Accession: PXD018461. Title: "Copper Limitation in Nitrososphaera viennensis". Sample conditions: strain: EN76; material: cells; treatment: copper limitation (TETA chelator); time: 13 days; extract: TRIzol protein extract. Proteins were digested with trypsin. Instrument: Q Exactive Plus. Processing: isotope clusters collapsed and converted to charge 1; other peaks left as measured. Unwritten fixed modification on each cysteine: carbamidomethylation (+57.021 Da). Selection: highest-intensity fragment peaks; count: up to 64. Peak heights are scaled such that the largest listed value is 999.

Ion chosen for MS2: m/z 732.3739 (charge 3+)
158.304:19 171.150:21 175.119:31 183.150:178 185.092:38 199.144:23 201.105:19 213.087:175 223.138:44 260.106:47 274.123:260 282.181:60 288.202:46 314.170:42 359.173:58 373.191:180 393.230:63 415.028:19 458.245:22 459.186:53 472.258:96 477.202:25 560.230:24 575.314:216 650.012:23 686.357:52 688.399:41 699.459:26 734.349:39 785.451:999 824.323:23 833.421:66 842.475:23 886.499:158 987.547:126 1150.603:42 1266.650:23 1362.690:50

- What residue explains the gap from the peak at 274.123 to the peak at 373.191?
  That is a gap of 99.068, so it matches valine (V) (residue mass 99.068).

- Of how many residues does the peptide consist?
  The peptide is 19 residues long.

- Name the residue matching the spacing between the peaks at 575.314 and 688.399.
  For a gap of 113.085, the match is leucine or isoleucine (L/I), with residue mass 113.084.

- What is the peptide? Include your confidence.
  ICVVVDFPDYTTPIGTEIR
Posterior probability: 99%

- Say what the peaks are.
  * 175.119 = y1
* 288.202 = y2
* 575.314 = y5
* 688.399 = y6
* 785.451 = y7
* 393.230 = y7^2+
* 886.499 = y8
* 987.547 = y9
* 1150.603 = y10
* 1362.690 = y12
* 274.123 = b2
* 373.191 = b3
* 472.258 = b4
* 686.357 = b6
* 833.421 = b7
* 171.150 = internal VV-CO
* 185.092 = internal PD-CO
* 199.144 = internal VV
* 213.087 = internal PD
* 260.106 = internal CV
* 314.170 = internal VVD
* 359.173 = internal CVV
* 458.245 = internal CVVV

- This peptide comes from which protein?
  Probable thymidylate kinase (tmk, A0A060HPK4), residues 37 to 55.